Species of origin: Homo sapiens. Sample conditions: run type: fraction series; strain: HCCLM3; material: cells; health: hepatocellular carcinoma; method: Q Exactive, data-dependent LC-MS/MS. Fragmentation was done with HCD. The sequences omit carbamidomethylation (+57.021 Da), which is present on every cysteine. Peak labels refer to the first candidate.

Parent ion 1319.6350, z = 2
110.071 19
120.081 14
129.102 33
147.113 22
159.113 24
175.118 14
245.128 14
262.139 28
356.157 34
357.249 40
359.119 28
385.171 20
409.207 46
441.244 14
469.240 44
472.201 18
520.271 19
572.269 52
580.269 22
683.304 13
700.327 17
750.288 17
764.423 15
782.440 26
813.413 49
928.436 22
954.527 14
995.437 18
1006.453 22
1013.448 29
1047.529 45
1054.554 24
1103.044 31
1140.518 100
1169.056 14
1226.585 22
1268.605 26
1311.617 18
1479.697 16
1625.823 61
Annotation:
147.113 y1
262.139 y2
409.207 y3
572.269 y4
700.327 y5
813.413 y6
928.436 y7
1140.518 y9
1268.605 y10
1625.823 y13
1047.529 y18++
1226.585 y21++
1013.448 b10
129.102 y1-H2O
683.304 y5-NH3
1103.044 y19-NH3++
995.437 b10-H2O
159.113 a2
245.128 int PF
356.157 int PSGN
359.119 int N[Deamidated]DQ
469.240 int PSGNL
472.201 int DDIQ
120.081 immonium F
Possible peptides:
#1 SVN[Deamidated]DQPSGNLPFLKPDDIQYFDK: 80%
#2 SVNDQ[Deamidated]PSGNLPFLKPDDIQYFDK: 15%
Localization is not certain.
From protein: Splicing factor 3B subunit 1 (SF3B1, O75533)
Residues: 455-477
Neutral mass: 2637.255 Da